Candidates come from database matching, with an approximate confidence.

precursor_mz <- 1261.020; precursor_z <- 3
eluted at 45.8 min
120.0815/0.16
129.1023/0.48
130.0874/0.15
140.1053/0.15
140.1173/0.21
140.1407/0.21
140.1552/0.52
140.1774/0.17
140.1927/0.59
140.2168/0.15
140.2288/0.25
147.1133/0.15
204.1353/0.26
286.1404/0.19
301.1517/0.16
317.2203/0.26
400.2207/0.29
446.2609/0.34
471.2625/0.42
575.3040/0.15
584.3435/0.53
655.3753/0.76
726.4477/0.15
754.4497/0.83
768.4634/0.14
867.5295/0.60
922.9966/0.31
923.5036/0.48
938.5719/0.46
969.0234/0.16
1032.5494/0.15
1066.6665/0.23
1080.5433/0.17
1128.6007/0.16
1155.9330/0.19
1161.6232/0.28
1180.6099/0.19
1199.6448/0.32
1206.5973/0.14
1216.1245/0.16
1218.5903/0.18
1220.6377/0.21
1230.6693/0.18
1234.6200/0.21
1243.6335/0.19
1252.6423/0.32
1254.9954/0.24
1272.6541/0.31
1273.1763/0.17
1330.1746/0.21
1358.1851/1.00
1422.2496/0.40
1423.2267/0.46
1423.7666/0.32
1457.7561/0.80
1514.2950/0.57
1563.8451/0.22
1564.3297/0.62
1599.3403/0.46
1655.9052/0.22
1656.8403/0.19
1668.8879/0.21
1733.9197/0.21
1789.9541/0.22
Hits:
1. GKDVAIAVIAKGDLAAQAEDMGLTVIRQEELEELGK (90%)
PTMs: none
Intensity explained: 56%
Protein match: Large ribosomal subunit protein uL1 (rpl1, Q6M0L0)
Taxon: Methanococcus maripaludis
Fragment matches:
129.1023: y1-H2O
130.0874: y1-NH3
147.1133: y1
204.1353: y2
286.1404: DVA internal
301.1517: b3
317.2203: y3
400.2207: b4
446.2609: y4
471.2625: b5
575.3040: y5
584.3435: b6
655.3753: b7
754.4497: b8
867.5295: b9
922.9966: y16^2
923.5036: y16^2 iso1
938.5719: b10
969.0234: b20^2
1066.6665: b11
1080.5433: y19^2
1254.9954: p-H2O^3
1358.1851: y25^2
1457.7561: y27^2
1514.2950: y28^2
1563.8451: y29^2
1599.3403: y30^2
1655.9052: y31^2
1789.9541: y34-NH3^2

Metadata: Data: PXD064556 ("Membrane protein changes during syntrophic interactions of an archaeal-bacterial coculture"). Organisms in this study: Nitratidesulfovibrio vulgaris str. Hildenborough and Methanococcus maripaludis S2. Enzymatic digestion was performed using trypsin. Mass spectrometer Orbitrap Exploris 480, fragmentation HCD.